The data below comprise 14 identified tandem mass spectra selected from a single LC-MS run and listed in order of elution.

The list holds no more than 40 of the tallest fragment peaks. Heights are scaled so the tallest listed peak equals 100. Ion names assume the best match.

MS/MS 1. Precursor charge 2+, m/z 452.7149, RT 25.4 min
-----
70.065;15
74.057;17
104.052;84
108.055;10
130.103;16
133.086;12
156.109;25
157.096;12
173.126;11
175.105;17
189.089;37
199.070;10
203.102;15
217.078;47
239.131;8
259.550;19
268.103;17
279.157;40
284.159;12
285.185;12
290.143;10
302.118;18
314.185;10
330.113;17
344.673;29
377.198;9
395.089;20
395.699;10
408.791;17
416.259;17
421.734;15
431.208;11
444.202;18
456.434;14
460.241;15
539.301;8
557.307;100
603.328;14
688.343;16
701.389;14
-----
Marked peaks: y_5+ = 557.307; immonium M = 104.052; b_2+ = 217.078; y_5++ = 279.157; a_2+ = 189.089; y_6++ = 344.673; parent-NH3++ = 444.202; b_3-H2O+ = 330.113; y_6+ = 688.343; immonium P = 70.065; y_2+ = 290.143; b_2-H2O+ = 199.070; y_5-H2O+ = 539.301
Proposed sequence: DTMPAVDR (probable)
Modifications: none
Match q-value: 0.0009

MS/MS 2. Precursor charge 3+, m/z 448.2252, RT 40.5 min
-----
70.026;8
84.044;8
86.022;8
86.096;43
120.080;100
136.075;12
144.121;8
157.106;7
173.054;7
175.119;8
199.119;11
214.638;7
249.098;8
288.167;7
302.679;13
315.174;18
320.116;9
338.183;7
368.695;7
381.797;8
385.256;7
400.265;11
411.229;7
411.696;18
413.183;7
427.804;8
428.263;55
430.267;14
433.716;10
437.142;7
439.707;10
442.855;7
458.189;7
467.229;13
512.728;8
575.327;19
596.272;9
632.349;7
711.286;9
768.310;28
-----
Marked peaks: immonium F = 120.080; b_4+ = 428.263; immonium L/I = 86.096; y_6+ = 768.310; b_5+ = 575.327; b_3+ = 315.174; y_3+ = 467.229; immonium Y = 136.075; a_4+ = 400.265; y_5+ = 711.286; y_4+ = 596.272; immonium E-H2O = 84.044; y_1+ = 175.119; b_5++ = 288.167; y_7++ = 458.189; y_1-H2O+ = 157.106; y_2+ = 338.183; b_4-NH3+ = 411.229; b_4++ = 214.638; GD internal = 173.054; b_6+ = 632.349
Proposed sequence: RSALFGDEEYR (probable)
Modifications: none
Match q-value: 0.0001

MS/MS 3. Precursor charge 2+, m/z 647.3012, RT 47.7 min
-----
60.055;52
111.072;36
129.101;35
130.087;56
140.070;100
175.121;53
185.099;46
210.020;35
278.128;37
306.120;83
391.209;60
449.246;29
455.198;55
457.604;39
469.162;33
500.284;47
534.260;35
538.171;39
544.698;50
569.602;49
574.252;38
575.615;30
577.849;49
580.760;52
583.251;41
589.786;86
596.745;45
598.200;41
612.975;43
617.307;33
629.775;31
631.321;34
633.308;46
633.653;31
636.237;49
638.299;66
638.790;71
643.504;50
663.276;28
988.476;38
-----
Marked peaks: b_3+ = 306.120; parent-NH3++ = 638.790; parent-H2O++ = 638.299; y_1+ = 175.121; y_4+ = 500.284; y_8+ = 988.476; a_3+ = 278.128; y_5+ = 631.321; b_6+ = 663.276
Proposed sequence: [-17.0265]-QGHLDEMPEVR (probable)
Modifications: cyclisation to pyroglutamate on the N-terminus
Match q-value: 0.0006

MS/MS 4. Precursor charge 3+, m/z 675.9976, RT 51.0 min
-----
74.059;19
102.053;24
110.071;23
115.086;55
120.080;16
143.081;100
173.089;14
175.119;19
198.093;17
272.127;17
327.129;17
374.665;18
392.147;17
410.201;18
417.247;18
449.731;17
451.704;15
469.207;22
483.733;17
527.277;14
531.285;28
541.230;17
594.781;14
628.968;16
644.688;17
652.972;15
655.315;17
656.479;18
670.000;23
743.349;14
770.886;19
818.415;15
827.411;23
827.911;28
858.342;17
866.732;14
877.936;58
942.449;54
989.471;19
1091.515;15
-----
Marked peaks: b_2+ = 143.081; y_17++ = 877.936; a_2+ = 115.086; y_18++ = 942.449; y_4+ = 531.285; y_16++ iso1 = 827.911; immonium H = 110.071; y_16++ = 827.411; parent-H2O+++ = 670.000; b_5-H2O+ = 469.207; immonium T = 74.059; y_1+ = 175.119; y_9+ = 989.471; y_3+ = 417.247; y_12-NH3++ = 655.315; b_3+ = 272.127; b_6-NH3+ = 541.230; y_6+ = 818.415
Proposed sequence: AAETNAAAHVTGGGWTNLER (probable)
Modifications: none
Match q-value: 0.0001

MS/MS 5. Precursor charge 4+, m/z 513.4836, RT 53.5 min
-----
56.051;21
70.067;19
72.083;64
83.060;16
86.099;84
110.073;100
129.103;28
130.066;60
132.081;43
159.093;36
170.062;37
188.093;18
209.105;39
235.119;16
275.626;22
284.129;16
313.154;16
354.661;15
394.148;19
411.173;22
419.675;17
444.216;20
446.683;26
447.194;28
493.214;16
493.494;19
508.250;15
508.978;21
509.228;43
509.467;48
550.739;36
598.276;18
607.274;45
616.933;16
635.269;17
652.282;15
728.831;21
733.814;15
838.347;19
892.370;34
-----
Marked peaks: immonium H = 110.073; immonium L/I = 86.099; immonium V = 72.083; y_10++ = 607.274; parent-NH3++++ = 509.228; y_9++ = 550.739; immonium W = 159.093; y_7+ = 892.370; y_7++ = 446.683; a_3+ = 411.173; y_12++ = 728.831; parent-H2O++++ = 508.978; immonium P = 70.067; b_7+ = 838.347; y_10-H2O++ = 598.276; b_7++ = 419.675; b_6+ = 652.282
Proposed sequence: WDHGVGWLAHPDETM[+15.9949]QR (probable)
Modifications: oxidation on M15
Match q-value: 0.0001

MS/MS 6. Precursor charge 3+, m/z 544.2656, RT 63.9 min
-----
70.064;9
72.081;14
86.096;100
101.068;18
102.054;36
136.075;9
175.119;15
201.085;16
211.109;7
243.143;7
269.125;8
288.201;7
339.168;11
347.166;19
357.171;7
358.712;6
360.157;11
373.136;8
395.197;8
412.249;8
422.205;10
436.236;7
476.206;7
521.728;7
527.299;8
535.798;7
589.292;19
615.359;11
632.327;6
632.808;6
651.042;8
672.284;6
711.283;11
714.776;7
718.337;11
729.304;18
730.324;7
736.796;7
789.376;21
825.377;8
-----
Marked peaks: immonium L/I = 86.096; a_1+ = 102.054; y_7+ = 789.376; y_3+ = 347.166; y_5+ = 589.292; b_6+ = 729.304; AE internal = 201.085; y_1+ = 175.119; immonium V = 72.081; b_6-H2O+ = 711.283; b_3-H2O+ = 339.168; y_6+ = 718.337; ENE internal = 373.136; b_3+ = 357.171; y_4+ = 476.206
Proposed sequence: EQVENELAELEGDR (probable)
Modifications: none
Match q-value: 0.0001

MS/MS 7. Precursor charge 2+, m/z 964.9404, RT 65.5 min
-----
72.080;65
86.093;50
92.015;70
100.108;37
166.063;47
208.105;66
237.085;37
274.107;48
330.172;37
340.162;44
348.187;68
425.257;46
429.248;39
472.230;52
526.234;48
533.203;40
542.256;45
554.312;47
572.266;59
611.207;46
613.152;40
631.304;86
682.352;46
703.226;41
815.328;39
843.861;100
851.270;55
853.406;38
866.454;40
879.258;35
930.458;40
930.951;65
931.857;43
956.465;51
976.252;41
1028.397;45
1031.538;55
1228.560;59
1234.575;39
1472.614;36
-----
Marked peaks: immonium V = 72.080; y_10+ = 1228.560; b_7+ = 572.266; y_4+ = 554.312; y_3+ = 425.257; b_5-H2O+ = 340.162; y_12+ = 1472.614
Proposed sequence: SGVGGVDEGEEMVEEHLR (probable)
Modifications: none
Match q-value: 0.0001

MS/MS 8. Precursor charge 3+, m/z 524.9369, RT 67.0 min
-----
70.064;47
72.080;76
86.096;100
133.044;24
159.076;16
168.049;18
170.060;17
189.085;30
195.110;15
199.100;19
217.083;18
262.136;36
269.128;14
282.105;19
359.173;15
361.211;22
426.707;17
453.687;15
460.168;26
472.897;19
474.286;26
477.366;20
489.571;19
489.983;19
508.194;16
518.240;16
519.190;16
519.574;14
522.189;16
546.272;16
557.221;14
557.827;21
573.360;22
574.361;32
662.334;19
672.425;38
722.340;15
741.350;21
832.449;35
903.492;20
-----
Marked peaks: immonium L/I = 86.096; immonium V = 72.080; immonium P = 70.064; y_6+ = 672.425; y_2+ = 262.136; y_7+ = 832.449; a_2+ = 189.085; b_5+ = 460.168; y_4+ = 474.286; immonium C(cam) = 133.044; y_3+ = 361.211; y_5+ = 573.360; b_8+ = 741.350; y_8+ = 903.492; b_2+ = 217.083; C[+57.0215]VV internal = 359.173; b_6+ = 557.221
Proposed sequence: SEGGEPLAC[+57.0215]VVIVDK (confident)
Modifications: carbamidomethylation on C9
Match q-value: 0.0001

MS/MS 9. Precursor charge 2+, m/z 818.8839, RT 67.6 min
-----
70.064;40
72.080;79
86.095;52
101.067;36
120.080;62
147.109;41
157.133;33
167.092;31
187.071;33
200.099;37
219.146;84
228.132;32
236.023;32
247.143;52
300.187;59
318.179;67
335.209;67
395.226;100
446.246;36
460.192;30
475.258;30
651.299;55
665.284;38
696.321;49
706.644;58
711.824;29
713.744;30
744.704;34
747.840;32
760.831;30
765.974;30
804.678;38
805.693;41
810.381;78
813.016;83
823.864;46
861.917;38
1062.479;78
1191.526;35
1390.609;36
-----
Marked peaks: y_3+ = 395.226; a_2+ = 219.146; immonium V = 72.080; y_9+ = 1062.479; parent-NH3++ = 810.381; b_3+ = 318.179; immonium F = 120.080; y_11-H2O++ = 651.299; b_2+ = 247.143; b_4+ = 446.246; y_12+ = 1390.609; y_10+ = 1191.526; DA internal = 187.071; y_13-NH3++ = 760.831
Proposed sequence: VFAQEFNDAGYTFK (probable)
Modifications: none
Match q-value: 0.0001

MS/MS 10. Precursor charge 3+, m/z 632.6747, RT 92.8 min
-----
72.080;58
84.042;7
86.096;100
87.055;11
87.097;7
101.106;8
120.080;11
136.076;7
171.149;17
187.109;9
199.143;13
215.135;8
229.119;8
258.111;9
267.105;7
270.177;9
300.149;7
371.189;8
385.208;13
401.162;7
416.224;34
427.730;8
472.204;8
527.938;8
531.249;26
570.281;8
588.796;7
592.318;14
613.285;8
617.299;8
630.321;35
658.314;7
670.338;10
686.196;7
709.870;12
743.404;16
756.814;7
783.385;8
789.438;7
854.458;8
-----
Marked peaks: immonium L/I = 86.096; immonium V = 72.080; y_6+ = 630.321; y_4+ = 416.224; y_5+ = 531.249; a_2+ = 171.149; y_7+ = 743.404; b_2+ = 199.143; b_4+ = 385.208; b_7+ = 670.338; b_3+ = 270.177; DL internal = 229.119; b_9+ = 854.458; y_6-NH3+ = 613.285; LAAD internal = 371.189; DADV internal = 401.162
Proposed sequence: VVADADVLAADLLVDGPSR (confident)
Modifications: none
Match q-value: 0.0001

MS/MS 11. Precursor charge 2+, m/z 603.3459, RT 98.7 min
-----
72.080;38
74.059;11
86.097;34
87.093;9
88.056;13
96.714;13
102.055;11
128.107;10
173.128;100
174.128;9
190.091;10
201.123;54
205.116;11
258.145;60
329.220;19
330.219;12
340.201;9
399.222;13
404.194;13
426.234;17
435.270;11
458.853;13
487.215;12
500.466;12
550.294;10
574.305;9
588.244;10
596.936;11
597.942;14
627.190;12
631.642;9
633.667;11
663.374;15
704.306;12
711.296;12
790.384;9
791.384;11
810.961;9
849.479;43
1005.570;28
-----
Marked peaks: a_2+ = 173.128; b_3+ = 258.145; b_2+ = 201.123; y_7+ = 849.479; immonium V = 72.080; immonium L/I = 86.097; y_9+ = 1005.570; b_5-H2O+ = 426.234; y_5+ = 663.374; y_3+ = 435.270; y_4+ = 550.294
Proposed sequence: SLGVSVLDFIR (confident)
Modifications: none
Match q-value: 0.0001

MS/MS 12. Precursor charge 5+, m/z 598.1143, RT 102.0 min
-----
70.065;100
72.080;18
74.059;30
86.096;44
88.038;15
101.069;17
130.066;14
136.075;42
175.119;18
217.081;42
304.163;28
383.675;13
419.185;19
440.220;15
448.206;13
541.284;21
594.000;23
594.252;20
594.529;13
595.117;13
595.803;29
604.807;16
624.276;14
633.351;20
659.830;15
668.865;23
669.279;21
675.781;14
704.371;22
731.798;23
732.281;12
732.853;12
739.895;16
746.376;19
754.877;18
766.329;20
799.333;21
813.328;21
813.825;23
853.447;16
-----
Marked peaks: immonium L/I = 86.096; immonium T = 74.059; b_11-H2O++ = 595.803; y_12++ = 668.865; y_13++ = 704.371; y_9++ = 541.284; y_11++ = 633.351; b_14-NH3++ = 746.376; y_1+ = 175.119; b_14++ = 754.877; immonium V = 72.080; immonium Q = 101.069; y_14++ = 739.895; y_7+ = 853.447; b_11++ = 604.807; b_12-H2O++ = 659.830; immonium D = 88.038; b_8++ = 448.206
Proposed sequence: GFDHVTHTVITQATAAAALLDLDHEAIR (probable)
Modifications: none
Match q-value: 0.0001

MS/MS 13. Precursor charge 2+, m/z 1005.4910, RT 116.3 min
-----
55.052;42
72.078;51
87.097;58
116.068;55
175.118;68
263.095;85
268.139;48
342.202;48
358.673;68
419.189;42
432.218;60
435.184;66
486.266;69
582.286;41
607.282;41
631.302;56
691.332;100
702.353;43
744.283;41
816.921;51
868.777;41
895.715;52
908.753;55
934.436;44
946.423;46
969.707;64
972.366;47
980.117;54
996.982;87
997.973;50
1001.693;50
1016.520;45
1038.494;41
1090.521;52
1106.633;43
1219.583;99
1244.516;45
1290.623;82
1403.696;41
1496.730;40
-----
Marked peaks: y_11+ = 1219.583; parent-NH3++ = 996.982; y_12+ = 1290.623; y_1+ = 175.118; b_4+ = 435.184; y_4+ = 432.218; y_8+ = 934.436; y_13++ = 702.353; b_6+ = 607.282; y_13+ = 1403.696
Proposed sequence: TDFAATLAGDIFAHFEGAR (probable)
Modifications: none
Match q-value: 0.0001

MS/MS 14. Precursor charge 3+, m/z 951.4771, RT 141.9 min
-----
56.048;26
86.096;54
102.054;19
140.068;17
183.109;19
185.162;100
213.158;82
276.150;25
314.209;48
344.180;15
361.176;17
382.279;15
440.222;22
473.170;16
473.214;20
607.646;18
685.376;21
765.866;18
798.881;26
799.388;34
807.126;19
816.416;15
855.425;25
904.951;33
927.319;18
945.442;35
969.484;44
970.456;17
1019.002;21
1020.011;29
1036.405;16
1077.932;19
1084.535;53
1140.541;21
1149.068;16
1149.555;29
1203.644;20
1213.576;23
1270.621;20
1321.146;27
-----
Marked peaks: a_2+ = 185.162; b_2+ = 213.158; immonium L/I = 86.096; y_21++ = 1084.535; b_3+ = 314.209; y_19++ = 969.484; y_16++ iso1 = 799.388; y_18++ = 904.951; y_16++ = 798.881; y_17++ = 855.425; y_23++ = 1213.576; y_8-NH3++ = 440.222; y_22-NH3++ = 1140.541; y_20++ = 1019.002; b_6+ = 685.376; immonium E = 102.054; y_3+ = 361.176; y_22++ = 1149.068; b_7+ = 816.416; TLE internal = 344.180
Proposed sequence: LVTLEEMVEVIADAAGTDVEVVHAGER (probable)
Modifications: none
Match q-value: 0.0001

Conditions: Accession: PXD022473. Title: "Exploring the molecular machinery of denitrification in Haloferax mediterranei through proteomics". The sample material stems from Haloferax mediterranei ATCC 33500. Conditions of this sample: strain: R-4 (ATCC 33500); material: membrane fraction (detergent micelles); genotype: wild type; treatment: anaerobic with 50 mM nitrate (denitrifying); time: 6 days anaerobic incubation; medium: 20% salt water with 0.5% yeast extract; extract: Triton X-100 solubilised membrane proteins; method: reversed-phase peptide LC, positive ESI QTOF, Auto MS/MS. Cleavage enzyme: trypsin. Note that fragmentation was by CID.